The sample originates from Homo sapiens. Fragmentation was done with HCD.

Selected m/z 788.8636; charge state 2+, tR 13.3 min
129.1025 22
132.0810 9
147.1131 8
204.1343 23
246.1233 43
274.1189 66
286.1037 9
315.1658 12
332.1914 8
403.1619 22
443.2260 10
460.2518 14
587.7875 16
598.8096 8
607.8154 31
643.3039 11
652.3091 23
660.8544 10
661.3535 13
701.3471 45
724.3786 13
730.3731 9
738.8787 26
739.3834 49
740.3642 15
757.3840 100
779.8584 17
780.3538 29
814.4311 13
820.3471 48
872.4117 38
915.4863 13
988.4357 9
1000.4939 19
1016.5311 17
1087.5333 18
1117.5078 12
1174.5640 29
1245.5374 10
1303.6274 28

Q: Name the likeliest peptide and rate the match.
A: SWESSKDPAEQQGK
Confidence in the match: 0.99

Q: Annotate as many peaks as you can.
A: 129.1025: y_1-H2O; 147.1131: y_1; 204.1343: y_2; 246.1233: a_2; 274.1189: b_2; 315.1658: y_3-NH3; 332.1914: y_3; 403.1619: b_3; 443.2260: y_4-NH3; 460.2518: y_4; 587.7875: y_11++; 643.3039: y_6-NH3; 652.3091: y_12++; 740.3642: y_7-NH3; 757.3840: y_7; 779.8584: precursor-H2O++; 780.3538: precursor-NH3++; 820.3471: b_7; 872.4117: y_8; 988.4357: b_9; 1087.5333: y_10; 1174.5640: y_11; 1245.5374: b_11

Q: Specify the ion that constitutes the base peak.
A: Assignment for m/z 757.3840: y_7, i.e. the last 7 residues (PAEQQGK), charge 1+.